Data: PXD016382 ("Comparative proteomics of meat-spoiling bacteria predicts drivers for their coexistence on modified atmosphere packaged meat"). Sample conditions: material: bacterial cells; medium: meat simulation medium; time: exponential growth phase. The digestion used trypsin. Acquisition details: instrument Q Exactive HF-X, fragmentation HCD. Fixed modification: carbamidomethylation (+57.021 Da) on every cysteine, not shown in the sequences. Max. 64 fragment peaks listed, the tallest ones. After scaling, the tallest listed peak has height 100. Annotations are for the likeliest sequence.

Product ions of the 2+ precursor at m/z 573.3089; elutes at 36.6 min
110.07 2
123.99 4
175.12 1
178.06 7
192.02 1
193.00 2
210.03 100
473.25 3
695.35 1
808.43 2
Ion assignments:
110.07	imm. H
175.12	y1
473.25	y7 2+
695.35	y5
808.43	y6
Candidate sequences:
#1 VTHLEYLDR | 0.90
Theoretical neutral mass: 1144.5877 Da
Precursor error: +13.6 ppm
Neutral mass: 1144.603 Da
Stretches of unproven order: V1-T2, E5-D8